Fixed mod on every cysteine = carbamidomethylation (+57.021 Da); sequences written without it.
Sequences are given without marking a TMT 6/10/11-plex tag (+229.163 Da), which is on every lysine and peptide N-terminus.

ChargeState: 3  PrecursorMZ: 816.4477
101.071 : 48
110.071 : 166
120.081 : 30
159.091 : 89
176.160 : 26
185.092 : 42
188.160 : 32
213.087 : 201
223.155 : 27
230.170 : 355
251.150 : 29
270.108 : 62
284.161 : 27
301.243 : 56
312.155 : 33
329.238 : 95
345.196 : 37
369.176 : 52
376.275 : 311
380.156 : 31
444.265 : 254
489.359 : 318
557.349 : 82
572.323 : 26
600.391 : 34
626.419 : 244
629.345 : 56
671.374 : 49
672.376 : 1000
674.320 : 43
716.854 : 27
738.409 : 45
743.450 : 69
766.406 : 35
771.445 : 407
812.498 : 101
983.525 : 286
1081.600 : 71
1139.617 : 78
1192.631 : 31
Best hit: VDIDVPDVGVQGPDWHLK
Certainty: 0.99
Molecular formula: C106[13C]8H177N25[15N]2O32 | Intensity explained: 90% | From protein: Neuroblast differentiation-associated protein AHNAK (AHNAK, Q09666) | Residues: 3004-3021 | Species: Homo sapiens | Observed mass: 2446.321 Da | Specificity: one end was not made by the enzyme | Order taken from the database: P6-D7, V8-G9, V10-Q11, G12-D14
Ions assigned:
101.071 : 48 (imm Q)
110.071 : 166 (imm H)
120.081 : 30 (?)
159.091 : 89 (imm W)
176.160 : 26 (?)
185.092 : 42 (internal-PD-CO)
188.160 : 32 (?)
213.087 : 201 (internal-PD)
223.155 : 27 (internal-HL-CO)
230.170 : 355 (intact tag)
251.150 : 29 (internal-HL)
270.108 : 62 (internal-GPD)
284.161 : 27 (?)
301.243 : 56 (a1)
312.155 : 33 (internal-DVP)
329.238 : 95 (b1)
345.196 : 37 (?)
369.176 : 52 (internal-PDVG)
376.275 : 311 (y1)
380.156 : 31 (?)
444.265 : 254 (b2)
489.359 : 318 (y2)
557.349 : 82 (b3)
572.323 : 26 (?)
600.391 : 34 (?)
626.419 : 244 (y3)
629.345 : 56 (?)
671.374 : 49 (?)
672.376 : 1000 (b4)
674.320 : 43 (?)
716.854 : 27 (?)
738.409 : 45 (?)
743.450 : 69 (a5)
766.406 : 35 (?)
771.445 : 407 (b5)
812.498 : 101 (y4)
983.525 : 286 (b7)
1081.600 : 71 (y7)
1139.617 : 78 (b9)
1192.631 : 31 (y8-NH3)

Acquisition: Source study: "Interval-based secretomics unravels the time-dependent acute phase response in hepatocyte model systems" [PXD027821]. The sample material stems from Homo sapiens. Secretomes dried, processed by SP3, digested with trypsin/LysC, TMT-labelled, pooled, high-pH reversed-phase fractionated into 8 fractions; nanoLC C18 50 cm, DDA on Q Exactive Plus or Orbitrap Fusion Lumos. The sample: material: secretome (cell culture supernatant). The digest was prepared with trypsin.